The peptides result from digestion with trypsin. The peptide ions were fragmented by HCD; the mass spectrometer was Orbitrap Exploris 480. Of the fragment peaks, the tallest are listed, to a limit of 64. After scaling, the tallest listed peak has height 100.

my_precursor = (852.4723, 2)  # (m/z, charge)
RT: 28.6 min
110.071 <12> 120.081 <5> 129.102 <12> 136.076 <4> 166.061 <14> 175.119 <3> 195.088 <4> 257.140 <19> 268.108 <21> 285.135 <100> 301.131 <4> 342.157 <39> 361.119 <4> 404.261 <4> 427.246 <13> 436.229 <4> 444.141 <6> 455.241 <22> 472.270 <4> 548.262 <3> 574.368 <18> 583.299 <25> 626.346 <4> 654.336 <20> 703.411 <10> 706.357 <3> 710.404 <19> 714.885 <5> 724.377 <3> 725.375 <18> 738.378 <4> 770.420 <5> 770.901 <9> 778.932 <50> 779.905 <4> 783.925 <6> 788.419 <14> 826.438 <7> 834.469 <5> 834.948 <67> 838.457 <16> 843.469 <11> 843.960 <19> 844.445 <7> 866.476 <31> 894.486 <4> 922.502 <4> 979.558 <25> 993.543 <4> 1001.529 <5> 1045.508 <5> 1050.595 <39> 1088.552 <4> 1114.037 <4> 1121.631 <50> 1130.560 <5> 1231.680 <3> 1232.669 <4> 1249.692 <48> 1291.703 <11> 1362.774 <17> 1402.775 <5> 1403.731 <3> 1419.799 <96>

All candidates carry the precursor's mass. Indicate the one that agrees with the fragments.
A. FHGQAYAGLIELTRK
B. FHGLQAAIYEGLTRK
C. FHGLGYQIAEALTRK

The peptide is FHGLQAAIYEGLTRK (B). The matched b and y ions number 7 for A, 21 for B and 9 for C.

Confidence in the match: near certain
Fragment annotation: 285.135 b(2); 1419.799 y(13); 1121.631 y(10); 778.932 y(14)++; 1249.692 y(11); 342.157 b(3); 1050.595 y(9); 866.476 y(7); 979.558 y(8); 583.299 b(5); 455.241 b(4); 654.336 b(6); 710.404 y(13)++; 257.140 a(2); 843.960 precursor-NH3++; 574.368 y(5); 725.375 b(7); 1362.774 y(12); 838.457 b(8); 427.246 a(4); 110.071 immonium H; 129.102 y(1)-H2O; 703.411 y(6); 770.901 b(14)-NH3++; 1130.560 b(10); 1402.775 y(13)-NH3; 1001.529 b(9); 120.081 immonium F; 1232.669 y(11)-NH3; 195.088 int. HG; 404.261 y(3); 136.076 immonium Y; 436.229 int. HGLQ; 1231.680 y(11)-H2O